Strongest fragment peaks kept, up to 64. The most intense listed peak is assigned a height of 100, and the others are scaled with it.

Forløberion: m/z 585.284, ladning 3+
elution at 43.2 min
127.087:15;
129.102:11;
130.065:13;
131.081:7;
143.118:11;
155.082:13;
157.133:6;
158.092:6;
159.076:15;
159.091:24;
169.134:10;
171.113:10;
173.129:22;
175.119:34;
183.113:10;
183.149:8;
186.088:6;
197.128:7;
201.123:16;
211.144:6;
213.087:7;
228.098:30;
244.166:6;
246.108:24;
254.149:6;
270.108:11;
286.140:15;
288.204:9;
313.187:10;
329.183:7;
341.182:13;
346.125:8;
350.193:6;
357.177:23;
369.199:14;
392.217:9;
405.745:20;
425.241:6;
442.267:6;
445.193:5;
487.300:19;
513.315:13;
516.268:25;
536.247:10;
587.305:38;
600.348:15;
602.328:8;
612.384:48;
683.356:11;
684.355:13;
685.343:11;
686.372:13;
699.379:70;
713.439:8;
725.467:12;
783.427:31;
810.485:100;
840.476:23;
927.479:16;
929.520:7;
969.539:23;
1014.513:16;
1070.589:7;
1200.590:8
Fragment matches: y1 +R at 175.12, y3 +GH at 369.20, y4 +F at 516.27, y5 +A at 587.31, y6 +V at 686.37, y7 +P at 783.43, y7++ at 392.22, y9 +SG at 927.48, y10 +S at 1014.51, y11 +W at 1200.59, b2 +GP at 155.08, b3 +D at 270.11, y1-NH3 at 158.09, b7-H2O at 536.25, a2 at 127.09, GAG internal at 186.09, GPV internal at 254.15, SGPV internal at 341.18, imm(W) at 159.09
Best candidate: GPDGAGVWSSGPVAFGHR
Reliability: 0.99
Chemical formula: C78H112N24O23
Calculated mass: 1752.8332 Da
Matched intensity: 30%
Backbone bonds with an ion: 11 of 17
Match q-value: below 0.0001
Protein match: asparagine synthase (glutamine-hydrolyzing) (FRAAL4488, Q0RHA1)
Protein positions: 4-21
Species: Frankia alni
Order not fixed by the main ion series: G1-P2, G4-V7, S10-G11, G16-H17

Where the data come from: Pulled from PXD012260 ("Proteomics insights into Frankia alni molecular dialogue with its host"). The sample was obtained from Frankia alni ACN14a. Recorded for this sample: strain: ACN14a. Protease: trypsin. The instrument used was Q Exactive.